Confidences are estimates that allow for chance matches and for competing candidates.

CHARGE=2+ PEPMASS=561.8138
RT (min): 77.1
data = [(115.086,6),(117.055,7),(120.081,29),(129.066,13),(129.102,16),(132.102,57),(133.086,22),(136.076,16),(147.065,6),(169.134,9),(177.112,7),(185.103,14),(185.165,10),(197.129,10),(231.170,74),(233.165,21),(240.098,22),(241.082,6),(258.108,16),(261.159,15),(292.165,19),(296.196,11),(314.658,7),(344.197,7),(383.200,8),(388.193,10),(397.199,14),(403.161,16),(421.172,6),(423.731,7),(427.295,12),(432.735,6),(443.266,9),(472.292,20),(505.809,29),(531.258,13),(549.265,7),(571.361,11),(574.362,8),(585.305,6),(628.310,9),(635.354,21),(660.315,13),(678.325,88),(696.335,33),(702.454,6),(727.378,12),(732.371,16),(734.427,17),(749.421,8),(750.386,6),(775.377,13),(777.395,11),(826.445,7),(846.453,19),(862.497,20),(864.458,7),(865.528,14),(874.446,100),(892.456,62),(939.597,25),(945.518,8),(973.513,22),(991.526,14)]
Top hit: EQYKFPVVI
Chance of being right: 99%
Chemical formula: C55H83N11O14
Precursor error: +0.8 ppm
From protein: dTDP-D-glucose 4,6-dehydratase (TGDS, O95455)
Position in protein: 182-190
Observed mass: 1121.613 Da
Residues the ladder does not order: E1-Q2
Ions assigned: y1 (132.10) | y2 (231.17) | y4 (427.30) | y5 (574.36) | y6 (702.45) | b2 (258.11) | b3 (421.17) | b4 (549.27) | b5 (696.34) | b6^2+ (397.20) | b7 (892.46) | b8 (991.53) | b2-H2O (240.10) | b2-NH3 (241.08) | b3-H2O (403.16) | b4-H2O (531.26) | b5-H2O (678.33) | b6-H2O (775.38) | b6-H2O^2+ (388.19) | b7-H2O (874.45) | b8-H2O (973.51) | a7 (864.46) | PV-CO internal (169.13) | PV internal (197.13) | YK internal (292.17) | PVV internal (296.20) | FPV internal (344.20) | FPVV internal (443.27) | KFPV internal (472.29) | F immonium (120.08) | Y immonium (136.08)

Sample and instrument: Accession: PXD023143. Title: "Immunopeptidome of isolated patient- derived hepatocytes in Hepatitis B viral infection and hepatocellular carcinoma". Species sampled: Homo sapiens. Conditions of this sample: extract: HLA-I bound peptides (immunoprecipitation). Keep in mind that nobody digested this sample with a protease before measuring it. Recorded with HCD fragmentation (instrument: Orbitrap Fusion Lumos).